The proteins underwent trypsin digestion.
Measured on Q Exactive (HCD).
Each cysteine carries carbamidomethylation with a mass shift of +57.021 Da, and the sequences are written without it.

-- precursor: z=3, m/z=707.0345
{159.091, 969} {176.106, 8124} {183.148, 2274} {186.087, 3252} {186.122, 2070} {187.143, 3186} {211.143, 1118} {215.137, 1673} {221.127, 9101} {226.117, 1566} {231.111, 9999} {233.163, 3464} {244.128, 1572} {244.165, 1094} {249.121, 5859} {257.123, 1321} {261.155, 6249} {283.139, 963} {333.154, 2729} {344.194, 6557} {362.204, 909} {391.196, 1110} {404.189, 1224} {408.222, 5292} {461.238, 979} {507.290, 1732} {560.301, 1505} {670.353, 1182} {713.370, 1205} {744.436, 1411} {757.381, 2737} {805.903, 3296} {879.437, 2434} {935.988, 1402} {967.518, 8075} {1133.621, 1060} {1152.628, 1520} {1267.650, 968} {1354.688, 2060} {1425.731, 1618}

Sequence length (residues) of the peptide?
Number of residues: 19.

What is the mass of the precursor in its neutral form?
Applying (m/z − 1.00728) × 3 yields 2118.082 Da.

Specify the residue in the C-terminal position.
Residue: lysine (K).

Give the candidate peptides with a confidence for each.
FTLFGQASDGKPISYVFNK
Confidence: 0.99
Close rivals: none close

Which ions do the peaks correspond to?
231.111 is b2-H2O, 221.127 is a2, 967.518 is y8, 344.194 is b3-H2O, 261.155 is y2, 249.121 is b2, 408.222 is y3, 805.903 is y15^2, 186.087 is int. GQ, 187.143 is int. TL-CO, 757.381 is y6, 333.154 is int. FGQ, 879.437 is y16^2, 183.148 is int. PI-CO, 186.122 is int. GK, 1354.688 is y12, 507.290 is y4, 215.137 is int. TL, 1425.731 is y13, 244.128 is y2-NH3, 1152.628 is y10, 560.301 is int. PISYV, 935.988 is y17^2, 257.123 is int. GQA, 404.189 is int. FGQA, 713.370 is y13^2, 670.353 is y5, 211.143 is int. PI, 391.196 is y3-NH3, 461.238 is int. PISY, 1267.650 is y11, 362.204 is b3

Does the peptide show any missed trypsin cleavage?
None present.

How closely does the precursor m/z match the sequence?
+1.5 ppm, based on a calculated m/z of 707.0335.

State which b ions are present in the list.
b2 and b3.